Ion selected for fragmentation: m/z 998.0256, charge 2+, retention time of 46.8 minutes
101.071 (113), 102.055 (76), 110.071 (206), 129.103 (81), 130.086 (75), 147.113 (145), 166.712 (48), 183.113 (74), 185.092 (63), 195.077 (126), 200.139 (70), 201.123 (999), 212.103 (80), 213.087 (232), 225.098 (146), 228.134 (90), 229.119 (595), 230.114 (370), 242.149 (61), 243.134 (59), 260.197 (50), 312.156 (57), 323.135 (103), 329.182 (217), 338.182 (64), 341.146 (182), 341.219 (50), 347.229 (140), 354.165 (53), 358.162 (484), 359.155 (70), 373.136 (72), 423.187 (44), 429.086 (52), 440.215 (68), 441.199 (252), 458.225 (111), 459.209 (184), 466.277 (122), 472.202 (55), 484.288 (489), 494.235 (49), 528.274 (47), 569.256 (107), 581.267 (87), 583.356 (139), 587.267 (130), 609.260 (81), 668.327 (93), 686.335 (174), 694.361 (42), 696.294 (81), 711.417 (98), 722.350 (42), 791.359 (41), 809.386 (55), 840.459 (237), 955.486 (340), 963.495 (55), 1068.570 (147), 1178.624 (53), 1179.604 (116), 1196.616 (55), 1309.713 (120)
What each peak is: 201.12 a2, 229.12 b2, 484.29 y4, 358.16 b3, 230.11 int(TQ), 955.49 y8, 441.20 b4-H2O, 840.46 y7, 329.18 int(TQV), 110.07 immonium H, 459.21 b4, 341.15 int(ETQ-H2O), 686.34 b6, 1068.57 y9, 225.10 int(HS), 147.11 y1, 347.23 y3, 583.36 y5, 587.27 b5, 466.28 y4-H2O, 1309.71 y11, 1179.60 y10-NH3, 101.07 immonium Q, 458.23 int(ETQV), 569.26 b5-H2O, 711.42 y6, 668.33 b6-H2O, 228.13 int(QV), 129.10 y1-H2O, 212.10 int(TQ-H2O), 102.06 immonium E, 130.09 y1-NH3, 373.14 int(N(deam)EQ), 359.16 int(ETQ), 200.14 int(QV-CO), 338.18 int(HSL), 242.15 int(IQ), 243.13 int(LE), 472.20 int(N(deam)EQV), 1178.62 y10-H2O, 260.20 y2, 341.22 int(QVI), 494.24 int(EQVH)
Interpretation: DLETQVIQLN(deam)EQVHSLK
Estimated confidence: secure
PTMs: deamidation on N10 | Formula: C86H143N23O31 | Calculated monoisotopic mass: 1994.0320 Da | Share of listed intensity explained: 83% | Protein match: Microtubule-associated protein RP/EB family member 2 (MAPRE2, Q15555) | Position in protein: 239-255 | Species: Homo sapiens

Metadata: The sample was prepared from Homo sapiens. Sample details: clinical group: histologically normal; time: adult; material: platelets; extract: basic reversed-phase peptide fractionation; method: basic reversed-phase fractionation, LTQ Orbitrap Velos; fraction: 01. The proteins underwent trypsin digestion. MS/MS fragmentation: HCD.